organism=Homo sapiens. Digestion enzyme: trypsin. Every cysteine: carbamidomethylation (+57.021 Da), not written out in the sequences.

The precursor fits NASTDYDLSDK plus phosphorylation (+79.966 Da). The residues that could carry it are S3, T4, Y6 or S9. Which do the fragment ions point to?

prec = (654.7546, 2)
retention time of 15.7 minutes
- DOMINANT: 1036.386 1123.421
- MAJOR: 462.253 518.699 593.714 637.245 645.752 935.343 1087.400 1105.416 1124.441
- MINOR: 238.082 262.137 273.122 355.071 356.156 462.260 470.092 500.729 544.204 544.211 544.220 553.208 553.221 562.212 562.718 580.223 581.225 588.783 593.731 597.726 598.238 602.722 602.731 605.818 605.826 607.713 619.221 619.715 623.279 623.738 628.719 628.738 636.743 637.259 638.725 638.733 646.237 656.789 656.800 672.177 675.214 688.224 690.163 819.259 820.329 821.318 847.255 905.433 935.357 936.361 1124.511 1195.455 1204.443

Y6, not T4, is consistent with y6 at 820.329 and y7 at 935.343. Compatible with y8++ at 518.699, y7 at 935.343 and y8 at 1036.386: Y6. Not compatible: S3. Putting the modification on Y6 matches y4 at 462.253 and b7 at 847.255; putting it on S9 does not. The site is Y6: NASTDY[Phospho]DLSDK.

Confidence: firm
Annotation: {"262.137": "y2", "273.122": "b3", "356.156": "b4-H2O", "462.253": "y4", "518.699": "y8++", "553.208": "y9-H2O++", "562.212": "y9++", "562.718": "y9++ isotope", "597.726": "y10++", "645.752": "p-H2O++", "646.237": "p-NH3++", "819.259": "a7", "820.329": "y6", "847.255": "b7", "935.343": "y7", "1036.386": "y8", "1105.416": "y9-H2O", "1123.421": "y9"}